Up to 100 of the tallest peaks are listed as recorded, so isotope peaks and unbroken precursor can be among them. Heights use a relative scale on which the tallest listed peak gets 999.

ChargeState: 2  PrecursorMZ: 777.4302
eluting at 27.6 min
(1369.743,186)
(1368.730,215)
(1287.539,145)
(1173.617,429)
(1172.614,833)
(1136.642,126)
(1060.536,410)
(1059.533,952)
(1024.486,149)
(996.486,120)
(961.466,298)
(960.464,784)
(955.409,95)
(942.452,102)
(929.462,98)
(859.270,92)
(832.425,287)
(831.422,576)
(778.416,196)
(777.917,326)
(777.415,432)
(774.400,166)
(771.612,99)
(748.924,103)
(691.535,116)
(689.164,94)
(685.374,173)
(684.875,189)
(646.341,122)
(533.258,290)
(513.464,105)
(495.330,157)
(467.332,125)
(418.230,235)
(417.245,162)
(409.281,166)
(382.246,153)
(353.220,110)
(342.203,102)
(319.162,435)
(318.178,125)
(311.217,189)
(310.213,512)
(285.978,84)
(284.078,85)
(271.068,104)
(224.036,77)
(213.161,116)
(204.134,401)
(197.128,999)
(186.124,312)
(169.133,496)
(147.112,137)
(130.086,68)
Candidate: GKPVIVEGGAIDVN[Deamidated]GK [98%]
Modified residues: deamidation on N14
Molecular formula: C68H116N18O23
Calculated monoisotopic mass: 1552.8461 Da
Error: -0.1 ppm
From protein: Agmatine deiminase (Fjoh_3413, A5FED9)
Protein positions: 147-162
Organism: Flavobacterium johnsoniae
Neutral mass: 1552.846 Da
Order not shown by the fragments: P3-V4, G9-A10
Peak assignments:
130.086,y1-NH3
147.112,y1
169.133,PV-CO internal
186.124,b2
197.128,PV internal
204.134,y2
213.161,VI internal
310.213,PVI internal
311.217,PVI internal 13C
319.162,y3
342.203,IVE internal
382.246,b4
409.281,PVIV internal
418.230,y4
467.332,a5
495.330,b5
533.258,y5
646.341,y6
684.875,y14++
685.374,y14++ 13C
748.924,y15++
774.400,y8
831.422,y9
832.425,y9 13C
942.452,y10-H2O
960.464,y10
961.466,y10 13C
1059.533,y11
1060.536,y11 13C
1136.642,b12
1172.614,y12
1173.617,y12 13C
1368.730,y14
1369.743,y14 13C

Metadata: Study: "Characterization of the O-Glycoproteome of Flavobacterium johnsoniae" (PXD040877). The material is from Flavobacterium johnsoniae UW101. Digestion protease: trypsin. Source instrument: Orbitrap Fusion Lumos.